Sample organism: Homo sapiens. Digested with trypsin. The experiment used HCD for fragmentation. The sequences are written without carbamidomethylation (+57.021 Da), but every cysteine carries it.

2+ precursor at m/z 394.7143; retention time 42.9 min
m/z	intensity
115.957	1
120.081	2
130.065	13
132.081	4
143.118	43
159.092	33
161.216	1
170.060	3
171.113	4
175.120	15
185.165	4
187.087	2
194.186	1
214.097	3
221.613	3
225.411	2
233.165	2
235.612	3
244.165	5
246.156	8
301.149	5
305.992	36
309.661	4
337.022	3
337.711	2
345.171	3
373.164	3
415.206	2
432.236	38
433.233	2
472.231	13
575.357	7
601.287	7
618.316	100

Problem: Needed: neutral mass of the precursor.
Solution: 787.414 Da; that is (m/z − 1.00728) times 2.

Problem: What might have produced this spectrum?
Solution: {"AVWWAR": "fairly confident, 90%"}

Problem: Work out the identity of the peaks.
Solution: 175.120 [y1], 246.156 [y2], 432.236 [y3], 618.316 [y4], 309.661 [y4(2+)], 171.113 [b2], 415.206 [y3-NH3], 601.287 [y4-NH3], 301.149 [y4-NH3(2+)], 143.118 [a2], 345.171 [WW-CO internal], 373.164 [WW internal], 159.092 [Imm-W]

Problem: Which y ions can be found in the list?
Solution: y1, y2, y3 and y4.

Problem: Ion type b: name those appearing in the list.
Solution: b2.

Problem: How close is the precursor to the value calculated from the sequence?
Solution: That is an error of +1.4 ppm, since the calculated m/z is 394.7137.